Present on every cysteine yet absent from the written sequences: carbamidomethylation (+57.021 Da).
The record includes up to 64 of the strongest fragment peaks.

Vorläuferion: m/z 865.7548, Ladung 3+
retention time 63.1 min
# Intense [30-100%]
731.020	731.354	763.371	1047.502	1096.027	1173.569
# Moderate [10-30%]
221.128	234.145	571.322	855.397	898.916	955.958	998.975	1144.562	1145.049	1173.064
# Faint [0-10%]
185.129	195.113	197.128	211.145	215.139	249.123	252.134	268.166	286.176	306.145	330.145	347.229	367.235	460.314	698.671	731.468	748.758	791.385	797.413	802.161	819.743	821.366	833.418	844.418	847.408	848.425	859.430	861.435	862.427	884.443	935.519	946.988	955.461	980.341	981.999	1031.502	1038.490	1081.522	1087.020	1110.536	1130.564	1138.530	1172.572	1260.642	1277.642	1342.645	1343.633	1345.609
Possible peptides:
- TFGPPPSLSPGAFSYSSSSRFSSSR picked at isotope +2 (confidence 0.90)
Formula: C115H169N31O38; Monoisotopic mass: 2592.2245 Da; Bond coverage: 8 of 24; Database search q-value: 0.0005; Precursor neutral mass: 2594.243 Da (M+2 peak); Residues whose order the peaks leave open: T1-F2, P10-R25
Fragment annotation:
internal-PP: 195.11
a2: 221.13
b2: 249.12
internal-GPP: 252.13
b3: 306.15
y22 3+: 763.37
b8: 797.41
y16 2+: 855.40
b9: 884.44
y17 2+: 898.92
y18 2+: 955.46
y18 2+ iso1: 955.96
y19 2+: 998.98
y20-H2O 2+: 1038.49
y20 2+: 1047.50
y21-H2O 2+: 1087.02
y21 2+: 1096.03
y22 2+: 1144.56
y23 2+: 1173.06
y23 2+ iso1: 1173.57

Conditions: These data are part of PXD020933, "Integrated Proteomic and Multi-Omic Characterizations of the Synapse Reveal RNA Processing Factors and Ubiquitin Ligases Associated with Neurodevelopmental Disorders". Species listed for the study: Homo sapiens and Mus musculus. Experimental condition: strain: hiPSC-derived induced neurons; material: induced neurons; time: 3 weeks; extract: postsynaptic density fraction. Protein cleavage by trypsin. Precursors were fragmented using HCD; instrument: Q Exactive.